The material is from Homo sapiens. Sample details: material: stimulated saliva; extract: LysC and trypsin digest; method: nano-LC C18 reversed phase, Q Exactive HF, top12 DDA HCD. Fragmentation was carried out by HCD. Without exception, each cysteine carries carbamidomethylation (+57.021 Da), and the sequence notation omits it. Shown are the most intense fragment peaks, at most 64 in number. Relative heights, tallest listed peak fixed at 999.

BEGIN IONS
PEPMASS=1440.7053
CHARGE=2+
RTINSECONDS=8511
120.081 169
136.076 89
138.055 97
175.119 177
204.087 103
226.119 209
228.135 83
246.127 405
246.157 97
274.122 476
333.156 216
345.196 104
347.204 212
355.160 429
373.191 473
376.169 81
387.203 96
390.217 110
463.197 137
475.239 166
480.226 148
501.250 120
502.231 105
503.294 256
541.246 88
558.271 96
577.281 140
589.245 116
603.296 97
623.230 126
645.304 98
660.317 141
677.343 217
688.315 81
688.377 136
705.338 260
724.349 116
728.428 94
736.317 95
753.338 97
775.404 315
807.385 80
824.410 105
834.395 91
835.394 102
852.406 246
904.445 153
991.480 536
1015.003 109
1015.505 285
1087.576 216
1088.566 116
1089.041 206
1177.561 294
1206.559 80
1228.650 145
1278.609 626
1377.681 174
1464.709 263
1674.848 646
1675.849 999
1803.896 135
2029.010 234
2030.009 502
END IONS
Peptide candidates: {"CLVQGFFPQEPLSVTWSESGQGVTAR": 0.99}
Mods: only the fixed ones
Calculated mass: 2879.3912 Da
Error: +1.7 ppm
Matched intensity: 78%
Bonds covered: 20 of 25
Protein's organism: Homo sapiens
Measured neutral mass: 2879.396 Da
What each peak is: Imm-F = 120.081 | y(1) = 175.119 | internal-PQ = 226.119 | internal-VQ = 228.135 | a(2) = 246.127 | y(2) = 246.157 | b(2) = 274.122 | internal-QGF = 333.156 | a(3) = 345.196 | y(3) = 347.204 | internal-PQE = 355.160 | b(3) = 373.191 | internal-VTW = 387.203 | internal-QGFF = 480.226 | b(4) = 501.250 | internal-FPQE = 502.231 | y(5) = 503.294 | b(5)-NH3 = 541.246 | b(5) = 558.271 | a(6) = 677.343 | b(6)-NH3 = 688.315 | y(7) = 688.377 | b(6) = 705.338 | y(14)-NH3^2+ = 724.349 | y(8) = 775.404 | a(7) = 824.410 | b(7)-H2O = 834.395 | b(7) = 852.406 | y(9) = 904.445 | y(10) = 991.480 | y(19)^2+ = 1015.003 | y(11) = 1177.561 | b(10) = 1206.559 | y(12) = 1278.609 | y(13) = 1377.681 | y(14) = 1464.709 | y(16) = 1674.848 | y(16) 13C = 1675.849 | y(17) = 1803.896 | y(19) = 2029.010 | y(19) 13C = 2030.009